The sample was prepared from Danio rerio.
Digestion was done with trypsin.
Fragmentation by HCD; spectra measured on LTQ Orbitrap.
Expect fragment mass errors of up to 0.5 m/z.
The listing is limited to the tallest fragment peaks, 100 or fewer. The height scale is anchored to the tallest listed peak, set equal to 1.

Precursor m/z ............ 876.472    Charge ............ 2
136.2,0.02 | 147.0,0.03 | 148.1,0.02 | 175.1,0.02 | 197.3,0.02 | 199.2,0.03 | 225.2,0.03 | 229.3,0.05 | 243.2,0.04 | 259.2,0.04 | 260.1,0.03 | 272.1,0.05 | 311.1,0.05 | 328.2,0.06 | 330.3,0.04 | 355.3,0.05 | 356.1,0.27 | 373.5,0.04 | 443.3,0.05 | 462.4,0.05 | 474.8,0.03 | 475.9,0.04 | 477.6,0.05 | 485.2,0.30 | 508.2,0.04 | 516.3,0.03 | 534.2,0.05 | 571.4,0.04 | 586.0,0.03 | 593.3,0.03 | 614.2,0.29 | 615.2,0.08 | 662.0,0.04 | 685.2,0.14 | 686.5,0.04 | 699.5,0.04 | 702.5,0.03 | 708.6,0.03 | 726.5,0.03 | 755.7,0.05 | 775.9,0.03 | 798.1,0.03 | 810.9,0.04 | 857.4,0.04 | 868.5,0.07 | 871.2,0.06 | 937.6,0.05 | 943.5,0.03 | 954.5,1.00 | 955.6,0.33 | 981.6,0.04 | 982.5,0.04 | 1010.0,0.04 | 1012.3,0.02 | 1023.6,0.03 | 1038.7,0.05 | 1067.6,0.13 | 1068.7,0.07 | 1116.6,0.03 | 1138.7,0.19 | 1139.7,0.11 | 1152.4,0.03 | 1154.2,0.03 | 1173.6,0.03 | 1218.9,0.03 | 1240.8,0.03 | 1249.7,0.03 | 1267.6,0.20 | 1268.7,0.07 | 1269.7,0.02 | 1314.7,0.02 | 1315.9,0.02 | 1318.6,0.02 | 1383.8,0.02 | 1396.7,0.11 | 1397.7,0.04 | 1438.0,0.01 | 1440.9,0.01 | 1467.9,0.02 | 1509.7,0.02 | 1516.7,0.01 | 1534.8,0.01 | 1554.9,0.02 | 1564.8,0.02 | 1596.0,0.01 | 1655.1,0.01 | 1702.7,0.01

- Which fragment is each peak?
  y1 +R (175.1); y4 +C[+57.0215]VH (571.4); y7 +RVQ (954.5); y8 +L (1067.6); y9 +A (1138.7); b6 (614.2); b7 +A (685.2); b6 13C (615.2); y7 13C (955.6); y8 13C (1068.7); y9 13C (1139.7)

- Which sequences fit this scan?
  1) NIEASVALRVQC[+57.0215]VHR, probability 85%

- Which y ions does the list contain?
  y1, y4, y7, y8 and y9.

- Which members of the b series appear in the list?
  b6 and b7.

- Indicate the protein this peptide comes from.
  Sialic acid-binding Ig-like lectin 12 isoform X1 (si:ch73-380l3.4, A0ACD6B711), residues 337 to 351.